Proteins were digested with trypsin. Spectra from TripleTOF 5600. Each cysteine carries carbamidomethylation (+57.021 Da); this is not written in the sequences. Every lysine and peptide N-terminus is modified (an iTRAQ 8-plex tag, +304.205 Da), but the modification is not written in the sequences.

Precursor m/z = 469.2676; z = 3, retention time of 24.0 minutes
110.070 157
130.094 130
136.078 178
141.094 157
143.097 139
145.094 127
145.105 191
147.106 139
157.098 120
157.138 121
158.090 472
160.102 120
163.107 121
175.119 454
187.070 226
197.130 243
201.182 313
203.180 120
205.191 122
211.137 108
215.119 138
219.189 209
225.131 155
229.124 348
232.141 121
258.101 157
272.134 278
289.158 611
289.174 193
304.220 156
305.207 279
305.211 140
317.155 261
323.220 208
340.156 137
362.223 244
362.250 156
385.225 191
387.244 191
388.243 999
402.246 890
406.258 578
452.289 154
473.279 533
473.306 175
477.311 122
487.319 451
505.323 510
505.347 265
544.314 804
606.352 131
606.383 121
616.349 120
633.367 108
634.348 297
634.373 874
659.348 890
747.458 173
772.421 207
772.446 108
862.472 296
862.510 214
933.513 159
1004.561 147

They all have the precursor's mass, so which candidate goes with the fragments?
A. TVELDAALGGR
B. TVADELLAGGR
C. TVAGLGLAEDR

Answer: A

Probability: 99%
Matched peaks:
158.090	y1-NH3
175.119	y1
187.070	internal DA
215.119	y2-NH3
232.141	y2
272.134	y3-NH3
289.158	y3
305.211	tag ion
385.225	y4-NH3
402.246	y4
406.258	b1
473.279	y5
487.319	b2-H2O
505.323	b2
544.314	y6
606.383	a3
616.349	b3-H2O
634.373	b3
659.348	y7
747.458	b4
772.421	y8
862.472	b5
933.513	b6
1004.561	b7